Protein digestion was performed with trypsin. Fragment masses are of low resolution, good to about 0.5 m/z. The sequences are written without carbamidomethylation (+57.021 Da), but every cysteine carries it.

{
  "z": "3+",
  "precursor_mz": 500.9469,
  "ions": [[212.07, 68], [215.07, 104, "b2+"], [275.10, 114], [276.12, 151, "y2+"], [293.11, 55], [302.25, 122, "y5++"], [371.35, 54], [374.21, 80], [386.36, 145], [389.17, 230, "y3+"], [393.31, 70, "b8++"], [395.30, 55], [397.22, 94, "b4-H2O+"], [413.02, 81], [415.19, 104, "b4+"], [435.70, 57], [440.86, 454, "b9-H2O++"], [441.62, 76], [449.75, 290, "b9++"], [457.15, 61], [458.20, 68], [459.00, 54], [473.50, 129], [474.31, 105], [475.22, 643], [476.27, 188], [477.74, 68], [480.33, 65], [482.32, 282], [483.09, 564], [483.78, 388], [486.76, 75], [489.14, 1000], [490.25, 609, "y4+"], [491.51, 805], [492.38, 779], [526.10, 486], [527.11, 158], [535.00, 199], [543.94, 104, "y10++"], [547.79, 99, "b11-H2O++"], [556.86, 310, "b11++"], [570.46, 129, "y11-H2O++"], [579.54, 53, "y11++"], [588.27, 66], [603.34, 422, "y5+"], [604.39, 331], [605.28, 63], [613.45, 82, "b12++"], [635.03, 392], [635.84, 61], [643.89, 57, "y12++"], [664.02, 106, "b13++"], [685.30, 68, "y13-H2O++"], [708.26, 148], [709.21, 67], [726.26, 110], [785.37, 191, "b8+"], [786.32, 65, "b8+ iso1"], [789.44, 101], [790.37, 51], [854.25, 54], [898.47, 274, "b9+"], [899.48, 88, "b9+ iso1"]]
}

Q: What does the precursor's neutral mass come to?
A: Multiplying (m/z − 1.00728) by 3 gives a neutral mass of 1499.819 Da.

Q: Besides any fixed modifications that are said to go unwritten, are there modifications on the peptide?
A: No.

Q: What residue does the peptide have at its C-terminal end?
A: R (arginine).

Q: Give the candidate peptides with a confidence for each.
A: LTEAPGDTLLTLTR (secure)

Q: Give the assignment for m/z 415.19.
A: What appears at m/z 415.19 is b4+, namely the first 4 residues (LTEA), charge 1+.

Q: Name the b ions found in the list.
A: b2, b4, b8, b9, b11, b12 and b13.